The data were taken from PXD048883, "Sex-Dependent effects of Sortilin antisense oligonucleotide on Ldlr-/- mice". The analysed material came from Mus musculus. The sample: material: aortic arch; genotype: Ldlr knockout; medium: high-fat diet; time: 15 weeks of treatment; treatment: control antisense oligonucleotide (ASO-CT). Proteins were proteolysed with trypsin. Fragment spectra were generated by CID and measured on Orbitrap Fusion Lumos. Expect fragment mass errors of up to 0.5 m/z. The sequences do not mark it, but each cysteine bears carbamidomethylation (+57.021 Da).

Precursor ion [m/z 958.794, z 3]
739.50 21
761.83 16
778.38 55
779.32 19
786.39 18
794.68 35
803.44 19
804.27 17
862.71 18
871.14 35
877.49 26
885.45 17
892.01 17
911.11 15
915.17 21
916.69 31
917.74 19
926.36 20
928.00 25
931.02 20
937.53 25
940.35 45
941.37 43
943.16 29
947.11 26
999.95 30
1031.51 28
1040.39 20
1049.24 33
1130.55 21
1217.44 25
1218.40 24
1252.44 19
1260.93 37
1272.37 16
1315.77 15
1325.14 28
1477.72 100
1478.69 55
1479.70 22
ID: LIQSEEINDTHIQTM(+15.99)DLVSQETGEK
Assignment confidence: 90%
Alternative assignments: none in contention
Modified residues: oxidation on M15
Theoretical neutral mass: 2873.3600 Da
Explained intensity: 34%
Bonds covered: 10 of 24
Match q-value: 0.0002
Source protein: STE20-like serine/threonine-protein kinase (Slk, O54988)
Organism: Mus musculus
Order taken from the database: L1-Q3, E5-I7, N8-D9, T10-Q13, S19-K25
Ions assigned: 761.83 b13^2, 778.38 y7, 779.32 y7+i, 877.49 y8, 885.45 b15^2, 916.69 y16^2, 943.16 b16^2, 999.95 b17^2, 1031.51 y18^2, 1049.24 b18^2, 1217.44 y21^2, 1252.44 y11, 1260.93 y22^2, 1315.77 y23-H2O^2